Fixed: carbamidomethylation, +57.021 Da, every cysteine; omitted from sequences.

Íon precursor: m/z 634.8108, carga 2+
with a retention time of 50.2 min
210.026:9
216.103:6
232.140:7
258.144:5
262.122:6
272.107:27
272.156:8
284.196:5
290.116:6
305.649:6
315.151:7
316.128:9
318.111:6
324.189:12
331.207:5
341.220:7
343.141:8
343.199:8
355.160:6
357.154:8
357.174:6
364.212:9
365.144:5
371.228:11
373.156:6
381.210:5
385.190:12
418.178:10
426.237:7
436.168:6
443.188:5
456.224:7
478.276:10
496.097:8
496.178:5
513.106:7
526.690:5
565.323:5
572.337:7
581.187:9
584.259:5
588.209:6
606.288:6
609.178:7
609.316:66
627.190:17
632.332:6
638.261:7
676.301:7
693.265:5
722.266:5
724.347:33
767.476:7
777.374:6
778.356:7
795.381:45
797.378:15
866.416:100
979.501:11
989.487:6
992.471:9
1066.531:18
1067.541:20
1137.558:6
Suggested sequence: MASLAADMFVGR, confident
Mods: none
Elemental formula: C54H89N15O16S2
Calculated monoisotopic mass: 1267.6053 Da
Precursor error: +1.4 ppm
Bond coverage: 10 of 11
Precursor neutral mass: 1267.607 Da
Stretches of unproven order: G11-R12
Labelled peaks:
- 232.140: y2
- 262.122: a3
- 272.107: b3-H2O
- 290.116: b3
- 318.111: internal ADM
- 331.207: y3
- 343.199: internal ASLA
- 385.190: b4-H2O
- 456.224: b5-H2O
- 478.276: y4
- 609.316: y5
- 724.347: y6
- 777.374: y7-H2O
- 778.356: y7-NH3
- 795.381: y7
- 866.416: y8
- 979.501: y9
- 1066.531: y10
- 1067.541: y10 iso1
- 1137.558: y11

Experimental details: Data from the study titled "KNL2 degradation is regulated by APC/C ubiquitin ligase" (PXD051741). The sample is from Arabidopsis thaliana. Recorded for this sample: extract: IgG bead affinity purification, in-gel tryptic digest. The enzyme used for digestion was trypsin. The instrument was maXis.